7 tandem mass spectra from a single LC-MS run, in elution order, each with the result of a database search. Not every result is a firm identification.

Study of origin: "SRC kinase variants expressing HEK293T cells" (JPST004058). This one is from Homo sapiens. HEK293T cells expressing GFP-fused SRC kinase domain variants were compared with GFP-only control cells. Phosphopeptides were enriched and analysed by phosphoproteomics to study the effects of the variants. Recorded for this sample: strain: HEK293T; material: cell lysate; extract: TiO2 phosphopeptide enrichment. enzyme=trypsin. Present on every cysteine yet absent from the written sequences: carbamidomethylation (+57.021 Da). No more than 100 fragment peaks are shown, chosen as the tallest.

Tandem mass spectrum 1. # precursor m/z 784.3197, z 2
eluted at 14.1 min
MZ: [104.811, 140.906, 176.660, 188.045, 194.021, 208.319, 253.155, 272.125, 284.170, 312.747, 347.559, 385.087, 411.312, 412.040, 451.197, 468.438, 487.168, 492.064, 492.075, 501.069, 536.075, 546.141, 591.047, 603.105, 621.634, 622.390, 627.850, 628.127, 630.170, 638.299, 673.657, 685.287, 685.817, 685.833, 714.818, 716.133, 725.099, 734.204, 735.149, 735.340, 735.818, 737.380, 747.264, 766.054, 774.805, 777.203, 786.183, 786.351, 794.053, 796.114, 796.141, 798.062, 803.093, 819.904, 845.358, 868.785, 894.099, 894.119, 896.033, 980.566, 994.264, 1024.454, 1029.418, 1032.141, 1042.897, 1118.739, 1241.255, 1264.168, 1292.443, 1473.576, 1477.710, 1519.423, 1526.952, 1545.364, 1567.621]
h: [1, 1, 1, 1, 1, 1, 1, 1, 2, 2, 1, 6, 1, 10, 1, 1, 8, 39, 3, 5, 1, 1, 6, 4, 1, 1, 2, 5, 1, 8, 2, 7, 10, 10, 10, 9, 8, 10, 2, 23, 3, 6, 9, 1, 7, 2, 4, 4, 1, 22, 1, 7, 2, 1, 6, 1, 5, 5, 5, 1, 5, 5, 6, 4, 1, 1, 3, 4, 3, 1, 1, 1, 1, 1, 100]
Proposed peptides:
1. RY(+79.97)SGSDSDSISEGK | 50%
2. RYS(+79.97)GSDSDSISEGK | 5%
The site of the modification is ambiguous.
Observed mass: 1566.625 Da
Fragment annotation (top candidate): b3+ at 487.168, y7+ at 735.340, y10+ at 1024.454, precursor+ at 1567.621

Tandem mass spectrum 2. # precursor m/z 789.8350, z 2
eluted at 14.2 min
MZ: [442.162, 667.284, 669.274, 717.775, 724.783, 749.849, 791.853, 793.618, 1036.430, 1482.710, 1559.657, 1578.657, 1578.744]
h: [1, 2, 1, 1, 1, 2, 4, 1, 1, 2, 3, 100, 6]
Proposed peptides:
1. LEDY(+79.97)DKAETEASK | 30%
2. LEDYDKAETEAS(+79.97)K | 20%
3. LEDYDKAET(+79.97)EASK | 10%
The site of the modification is ambiguous.
Observed mass: 1577.655 Da
Fragment annotation (top candidate): y12-NH3++ at 724.783, precursor+ at 1578.657

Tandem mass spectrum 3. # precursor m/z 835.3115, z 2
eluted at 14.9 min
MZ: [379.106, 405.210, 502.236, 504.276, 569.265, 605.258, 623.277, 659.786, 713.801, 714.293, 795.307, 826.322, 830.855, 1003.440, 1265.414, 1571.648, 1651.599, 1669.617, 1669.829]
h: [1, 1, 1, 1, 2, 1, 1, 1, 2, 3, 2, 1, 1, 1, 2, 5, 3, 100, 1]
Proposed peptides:
1. Y(+79.97)YCTSCHNVTER | 50%
2. YY(+79.97)CTSCHNVTER | 20%
3. YYCTS(+79.97)CHNVTER | 10%
4. YYCT(+79.97)SCHNVTER | 5%
The site of the modification is ambiguous.
Protein: TATA box-binding protein-associated factor RNA polymerase I subunit B (TAF1B, Q53T94); Residues: 29-40; Observed mass: 1668.608 Da
Fragment annotation (top candidate): a2+ at 379.106, y3+ at 405.210, y4+ at 504.276, y11++ at 713.801, b9+ at 1265.414, precursor+ at 1669.617

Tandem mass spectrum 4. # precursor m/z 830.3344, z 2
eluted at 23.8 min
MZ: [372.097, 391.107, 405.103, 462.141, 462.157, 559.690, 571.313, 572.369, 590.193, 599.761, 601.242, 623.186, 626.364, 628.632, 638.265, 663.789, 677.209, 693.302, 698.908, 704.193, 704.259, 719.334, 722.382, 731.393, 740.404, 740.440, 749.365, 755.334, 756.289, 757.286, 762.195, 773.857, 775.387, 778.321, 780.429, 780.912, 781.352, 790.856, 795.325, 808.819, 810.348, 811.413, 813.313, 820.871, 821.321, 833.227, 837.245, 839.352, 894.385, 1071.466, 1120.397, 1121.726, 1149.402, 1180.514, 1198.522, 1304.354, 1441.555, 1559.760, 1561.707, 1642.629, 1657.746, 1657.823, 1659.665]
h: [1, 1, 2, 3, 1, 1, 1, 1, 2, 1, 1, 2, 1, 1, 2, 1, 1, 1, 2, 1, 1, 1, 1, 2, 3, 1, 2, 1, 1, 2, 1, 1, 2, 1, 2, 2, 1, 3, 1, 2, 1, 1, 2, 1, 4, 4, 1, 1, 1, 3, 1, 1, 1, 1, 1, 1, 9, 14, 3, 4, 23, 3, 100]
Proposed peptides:
1. AFY(+79.97)QY(+79.97)SNLTQHK | 90%
Formula: C69H100N18O26P2; Monoisotopic mass: 1658.6531 Da; Precursor mass error: +0.7 ppm; Intensity explained: 55%; Backbone bonds with an ion: 7 of 11; Protein: Zinc finger protein 724 (ZNF724, A8MTY0); Residues: 542-553; Observed mass: 1658.654 Da
Fragment annotation: b3+ at 462.141, b4+ at 590.193, y9++ at 599.761, y5+ at 626.364, y6-H2O+ at 722.382, y6+ at 740.404, b11++ at 757.286, precursor-H3PO4++ at 781.352, precursor-H2O++ at 821.321, b5+ at 833.227, y9-H2O+ at 1180.514, y9+ at 1198.522, y10+ at 1441.555, precursor+ at 1659.665

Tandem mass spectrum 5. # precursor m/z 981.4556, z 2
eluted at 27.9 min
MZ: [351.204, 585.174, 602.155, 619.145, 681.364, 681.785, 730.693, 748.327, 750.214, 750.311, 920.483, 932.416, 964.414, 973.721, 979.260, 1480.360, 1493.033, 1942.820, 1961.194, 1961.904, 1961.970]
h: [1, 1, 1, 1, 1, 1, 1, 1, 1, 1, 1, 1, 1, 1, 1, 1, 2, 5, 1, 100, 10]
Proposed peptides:
1. IRPGEQEQY(+79.97)ESTIGFK | 30%
2. IRPGEQEQYES(+79.97)TIGFK | 20%
3. IRPGEQEQYEST(+79.97)IGFK | 10%
The site of the modification is ambiguous.
Observed mass: 1960.897 Da
Fragment annotation (top candidate): y3+ at 351.204, b6+ at 681.364, precursor+ at 1961.904

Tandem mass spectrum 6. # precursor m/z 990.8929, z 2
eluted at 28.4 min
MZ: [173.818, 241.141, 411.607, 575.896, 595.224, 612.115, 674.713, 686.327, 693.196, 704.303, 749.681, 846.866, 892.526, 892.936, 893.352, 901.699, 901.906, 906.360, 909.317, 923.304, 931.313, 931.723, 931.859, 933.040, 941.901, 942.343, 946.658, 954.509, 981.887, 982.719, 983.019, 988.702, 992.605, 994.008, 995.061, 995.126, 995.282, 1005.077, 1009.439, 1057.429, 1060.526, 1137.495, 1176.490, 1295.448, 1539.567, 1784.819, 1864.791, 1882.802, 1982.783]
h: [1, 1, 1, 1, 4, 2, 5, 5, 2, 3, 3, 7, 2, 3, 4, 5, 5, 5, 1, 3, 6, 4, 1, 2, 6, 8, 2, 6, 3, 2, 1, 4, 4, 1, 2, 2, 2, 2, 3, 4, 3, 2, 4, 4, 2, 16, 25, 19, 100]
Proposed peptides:
1. RTS(+79.97)ST(+79.97)LDSEGTFNSYR | 10%
2. RT(+79.97)SST(+79.97)LDSEGTFNSYR | 5%
3. RTSS(+79.97)T(+79.97)LDSEGTFNSYR | 5%
4. RTS(+79.97)S(+79.97)TLDSEGTFNSYR | 5%
The site of the modification is ambiguous.
Observed mass: 1979.771 Da
Fragment annotation (top candidate): b5-H3PO4+ at 595.224, y5+ at 686.327, b5+ at 693.196, precursor-H3PO4++ at 941.901, precursor-H2O++ at 981.887, b11+ at 1295.448, b13-NH3+ at 1539.567

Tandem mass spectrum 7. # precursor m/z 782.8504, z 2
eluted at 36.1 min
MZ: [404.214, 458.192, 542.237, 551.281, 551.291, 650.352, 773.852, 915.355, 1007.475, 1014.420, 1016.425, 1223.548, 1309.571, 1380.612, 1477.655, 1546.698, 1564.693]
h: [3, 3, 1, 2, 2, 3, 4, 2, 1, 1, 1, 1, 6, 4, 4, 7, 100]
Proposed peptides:
1. SPASDTY(+79.97)IVFGEAK | 95%
Formula: C67H102N15O26P; Monoisotopic mass: 1563.6858 Da; Precursor mass error: +0.3 ppm; Intensity explained: 91%; Backbone bonds with an ion: 7 of 13; Protein: Nascent polypeptide-associated complex subunit alpha (NACA, Q13765); Residues: 114-127; Observed mass: 1563.686 Da
Fragment annotation: y4+ at 404.214, b5+ at 458.192, y5+ at 551.281, y6+ at 650.352, precursor-H2O++ at 773.852, b8+ at 915.355, b9+ at 1014.420, y11+ at 1309.571, y12+ at 1380.612, y13+ at 1477.655, precursor+ at 1564.693